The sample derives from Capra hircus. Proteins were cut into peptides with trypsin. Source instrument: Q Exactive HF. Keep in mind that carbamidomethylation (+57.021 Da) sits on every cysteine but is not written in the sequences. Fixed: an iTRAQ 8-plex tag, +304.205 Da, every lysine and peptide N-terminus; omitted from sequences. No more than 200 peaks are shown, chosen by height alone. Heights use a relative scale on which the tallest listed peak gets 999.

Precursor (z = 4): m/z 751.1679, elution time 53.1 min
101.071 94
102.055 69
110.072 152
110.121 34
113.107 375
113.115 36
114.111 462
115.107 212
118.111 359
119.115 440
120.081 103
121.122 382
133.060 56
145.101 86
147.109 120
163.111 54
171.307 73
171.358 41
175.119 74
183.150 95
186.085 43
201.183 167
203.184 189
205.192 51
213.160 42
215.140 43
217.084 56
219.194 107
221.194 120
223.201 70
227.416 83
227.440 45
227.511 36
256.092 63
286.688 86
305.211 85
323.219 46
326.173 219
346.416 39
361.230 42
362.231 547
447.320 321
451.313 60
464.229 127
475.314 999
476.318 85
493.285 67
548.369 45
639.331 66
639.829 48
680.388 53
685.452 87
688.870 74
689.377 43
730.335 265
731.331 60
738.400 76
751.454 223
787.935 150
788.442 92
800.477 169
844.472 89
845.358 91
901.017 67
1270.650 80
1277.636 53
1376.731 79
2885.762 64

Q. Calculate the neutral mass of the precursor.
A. Computed: 3000.642 Da. Method: (m/z − 1.00728) × 4.

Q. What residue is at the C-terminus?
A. R, that is, arginine.

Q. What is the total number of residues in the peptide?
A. It has 22 residues.

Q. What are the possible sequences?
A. GIPLDQGSELLVVVKDHETMGR (confidence 99%)

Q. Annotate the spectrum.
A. 101.071 -> Imm-Q, 102.055 -> Imm-E, 110.072 -> Imm-H, 113.107 -> tag reporter, 113.115 -> tag reporter, 114.111 -> tag reporter, 115.107 -> tag reporter, 118.111 -> tag reporter, 119.115 -> tag reporter, 121.122 -> tag reporter, 175.119 -> y_1, 186.085 -> int QG, 213.160 -> int LV, 217.084 -> int SE, 305.211 -> whole tag, 326.173 -> int PLD, 362.231 -> b_1, 447.320 -> a_2, 464.229 -> y_4, 475.314 -> b_2, 476.318 -> b_2+i, 639.331 -> y_8^2, 639.829 -> y_8^2+i, 685.452 -> b_4, 688.870 -> y_9^2, 689.377 -> y_9^2+i, 730.335 -> y_6, 731.331 -> y_6+i, 738.400 -> y_10^2, 787.935 -> y_11^2, 788.442 -> y_11^2+i, 800.477 -> b_5, 844.472 -> y_12^2, 845.358 -> y_7, 901.017 -> y_13^2, 1277.636 -> y_8, 1376.731 -> y_9

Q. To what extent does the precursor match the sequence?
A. Calc. m/z 751.1705, error -3.4 ppm.

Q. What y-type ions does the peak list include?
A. y1, y4, y6, y7, y8, y9, y10, y11, y12 and y13.

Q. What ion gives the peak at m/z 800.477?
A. The peak at m/z 800.477 is assigned to b_5, which represents the first 5 residues (GIPLD), charge 1+.

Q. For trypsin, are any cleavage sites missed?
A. 1, on the C-terminal side of K15.